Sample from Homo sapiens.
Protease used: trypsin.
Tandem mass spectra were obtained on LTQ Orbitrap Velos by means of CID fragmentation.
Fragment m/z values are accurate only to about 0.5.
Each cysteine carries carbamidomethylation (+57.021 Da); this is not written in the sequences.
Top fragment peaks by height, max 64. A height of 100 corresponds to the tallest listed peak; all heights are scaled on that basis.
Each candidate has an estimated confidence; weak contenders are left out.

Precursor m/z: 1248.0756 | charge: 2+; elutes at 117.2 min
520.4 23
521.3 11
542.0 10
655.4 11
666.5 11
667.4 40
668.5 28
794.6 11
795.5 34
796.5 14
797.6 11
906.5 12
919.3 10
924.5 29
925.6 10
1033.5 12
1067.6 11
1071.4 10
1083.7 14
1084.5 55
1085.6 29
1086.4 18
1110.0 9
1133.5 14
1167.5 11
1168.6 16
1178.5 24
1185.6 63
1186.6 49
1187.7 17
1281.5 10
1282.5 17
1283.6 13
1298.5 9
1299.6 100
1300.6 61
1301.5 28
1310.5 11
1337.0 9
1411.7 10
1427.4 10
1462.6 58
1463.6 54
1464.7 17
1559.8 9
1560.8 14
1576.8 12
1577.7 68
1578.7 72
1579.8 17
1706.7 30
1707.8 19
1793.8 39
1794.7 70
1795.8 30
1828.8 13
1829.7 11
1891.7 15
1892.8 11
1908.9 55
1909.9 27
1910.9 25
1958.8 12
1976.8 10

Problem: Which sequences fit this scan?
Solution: LCSLLDSEDYNTCEGAFGALQK(+4.03) (99%)

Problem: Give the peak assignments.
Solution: {"1299.6": "y12", "1578.7": "y14 M+1", "1577.7": "y14", "1185.6": "y11", "1300.6": "y12 M+1", "1462.6": "y13", "1084.5": "y10", "1908.9": "y17", "1463.6": "y13 M+1", "1186.6": "y11 M+1", "667.4": "y6", "1793.8": "y16", "795.5": "y8", "1706.7": "y15", "1085.6": "y10 M+1", "924.5": "y9", "1909.9": "y17 M+1", "1178.5": "b10-H2O", "520.4": "y5", "1707.8": "y15 M+1", "1168.6": "a10 or y11-NH3", "796.5": "y8 M+1", "1560.8": "y14-NH3", "1828.8": "b16", "906.5": "y9-H2O", "1033.5": "b9", "1958.8": "b17-NH3", "1067.6": "y10-NH3", "1310.5": "b11", "521.3": "y5 M+1", "1829.7": "b16 M+1", "925.6": "y9 M+1", "1411.7": "b12"}

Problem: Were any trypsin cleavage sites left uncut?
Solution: None.

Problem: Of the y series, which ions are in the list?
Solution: y5, y6, y8, y9, y10, y11, y12, y13, y14, y15, y16 and y17.

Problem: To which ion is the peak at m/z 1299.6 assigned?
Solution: That's y12 at m/z 1299.6, in other words the last 12 residues (NTCEGAFGALQK), charge 1+.